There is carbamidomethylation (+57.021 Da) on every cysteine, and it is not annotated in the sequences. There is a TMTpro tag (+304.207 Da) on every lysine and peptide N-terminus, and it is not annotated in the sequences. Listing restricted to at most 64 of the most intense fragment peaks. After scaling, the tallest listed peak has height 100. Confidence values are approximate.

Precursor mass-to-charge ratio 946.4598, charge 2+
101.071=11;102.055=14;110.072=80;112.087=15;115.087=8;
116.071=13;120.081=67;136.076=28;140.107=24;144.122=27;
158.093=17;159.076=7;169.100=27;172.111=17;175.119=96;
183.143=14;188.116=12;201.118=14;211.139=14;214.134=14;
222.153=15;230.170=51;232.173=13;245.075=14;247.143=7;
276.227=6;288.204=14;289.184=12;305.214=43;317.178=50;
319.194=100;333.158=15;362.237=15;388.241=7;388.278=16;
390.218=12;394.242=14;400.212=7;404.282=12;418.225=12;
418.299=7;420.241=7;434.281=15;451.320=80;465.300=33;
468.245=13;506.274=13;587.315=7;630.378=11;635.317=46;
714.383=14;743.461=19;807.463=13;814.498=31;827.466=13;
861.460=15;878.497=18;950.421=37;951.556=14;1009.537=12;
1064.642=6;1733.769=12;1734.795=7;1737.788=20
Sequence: M[Dioxidation]FVLDEADEMLSR
Probability correct: 0.90
Modifications: dioxidation on M1; Elemental formula: C74[13C]7H131N17[15N]2O28S2; Calculated mass: 1890.9028 Da; Precursor mass error: +1.2 ppm; Share of listed intensity explained: 28%; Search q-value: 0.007; Residues the ladder does not order: F2-V3, E6-D8, M10-S12
Assigned peaks: 175.12 (y1); 506.27 (y4); 635.32 (y5); 950.42 (y8); 468.25 (b1); 714.38 (b3); 827.47 (b4); 158.09 (y1-NH3); 587.32 (a2); 102.06 (immonium E); 112.09 (immonium R-NH3); 120.08 (immonium F); 305.21 (intact tag)

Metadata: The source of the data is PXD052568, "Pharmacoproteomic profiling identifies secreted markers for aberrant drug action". The sample derives from Homo sapiens. The proteins were cleaved with trypsin.